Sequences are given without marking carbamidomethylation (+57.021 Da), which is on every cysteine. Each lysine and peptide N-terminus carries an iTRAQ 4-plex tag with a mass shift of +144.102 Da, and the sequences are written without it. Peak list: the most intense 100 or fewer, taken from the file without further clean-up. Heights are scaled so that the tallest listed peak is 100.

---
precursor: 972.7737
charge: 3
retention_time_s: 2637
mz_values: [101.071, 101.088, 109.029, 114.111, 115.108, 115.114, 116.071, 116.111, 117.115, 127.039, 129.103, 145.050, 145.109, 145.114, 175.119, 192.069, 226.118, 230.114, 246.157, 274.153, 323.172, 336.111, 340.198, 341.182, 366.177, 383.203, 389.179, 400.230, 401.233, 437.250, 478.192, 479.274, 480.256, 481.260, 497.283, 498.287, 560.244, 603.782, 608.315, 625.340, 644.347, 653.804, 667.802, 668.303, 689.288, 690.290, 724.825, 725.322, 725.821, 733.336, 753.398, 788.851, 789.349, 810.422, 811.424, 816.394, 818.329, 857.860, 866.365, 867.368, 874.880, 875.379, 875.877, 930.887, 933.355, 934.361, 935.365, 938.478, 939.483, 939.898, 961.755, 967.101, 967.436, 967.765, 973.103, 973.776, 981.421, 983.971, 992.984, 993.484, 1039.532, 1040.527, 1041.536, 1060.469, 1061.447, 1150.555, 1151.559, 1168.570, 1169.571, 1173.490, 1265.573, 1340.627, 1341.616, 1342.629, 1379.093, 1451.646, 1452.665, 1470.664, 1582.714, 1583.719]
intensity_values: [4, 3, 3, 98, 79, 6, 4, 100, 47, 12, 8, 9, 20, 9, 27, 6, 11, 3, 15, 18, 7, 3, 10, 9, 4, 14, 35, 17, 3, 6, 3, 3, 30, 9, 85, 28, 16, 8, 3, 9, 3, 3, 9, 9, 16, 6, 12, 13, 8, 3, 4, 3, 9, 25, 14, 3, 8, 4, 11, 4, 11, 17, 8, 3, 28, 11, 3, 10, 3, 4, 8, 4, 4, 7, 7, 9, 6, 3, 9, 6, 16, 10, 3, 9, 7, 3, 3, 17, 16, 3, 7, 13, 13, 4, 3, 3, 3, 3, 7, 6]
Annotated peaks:
175.12 y(1)+
400.23 y(3)+
497.28 y(4)+
625.34 y(5)+
753.40 y(6)+
810.42 y(7)+
938.48 y(8)+
1039.53 y(9)+
1168.57 y(10)+
1340.63 y(12)+
1582.71 y(14)+
274.15 b(1)+
389.18 b(2)+
560.24 b(4)+
689.29 b(5)+
818.33 b(6)+
933.36 b(7)+
667.80 b(9)++
724.83 b(10)++
788.85 b(11)++
874.88 b(13)++
383.20 y(3)-NH3+
479.27 y(4)-H2O+
480.26 y(4)-NH3+
608.32 y(5)-NH3+
1150.56 y(10)-H2O+
1451.65 y(13)-NH3+
983.97 y(16)-NH3++
866.37 b(13)-NH3++
930.89 b(14)-NH3++
246.16 a(1)+
967.10 prec-NH3+++
226.12 int(QP)
230.11 int(TQ)
323.17 int(QPP)
644.35 int(KENQ)
101.07 imm(Q)
145.11 whole tag
114.11 reporter
115.11 reporter
115.11 reporter
116.11 reporter
117.12 reporter
401.23 y(3)+ M+1
481.26 y(4)-NH3+ M+1
498.29 y(4)+ M+1
668.30 b(9)++ M+1
690.29 b(5)+ M+1
725.32 b(10)++ M+1
725.82 b(10)++ M+2
811.42 y(7)+ M+1
875.38 b(13)++ M+1
875.88 b(13)++ M+2
934.36 b(7)+ M+1
935.37 b(7)+ M+2
939.48 y(8)+ M+1
967.44 prec-NH3+++ M+1
967.77 prec-NH3+++ M+2
1040.53 y(9)+ M+1
1041.54 y(9)+ M+2
1151.56 y(10)-H2O+ M+1
1169.57 y(10)+ M+1
1583.72 y(14)+ M+1
Sequences that fit:
1. EDGNEEDKENQGDETQGQQPPQR | 0.99
Molecular formula: C110[13C]6H182N36[15N]2O50
Mass error: -0.6 ppm
Intensity explained: 82%
Neutral mass: 2915.299 Da
Stretches of unproven order: G3-N4, K8-E9, G12-D13, P21-Q22

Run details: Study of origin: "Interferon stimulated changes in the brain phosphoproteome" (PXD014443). Sample organism: Mus musculus. Digest: trypsin. Instrument for these spectra: Q Exactive.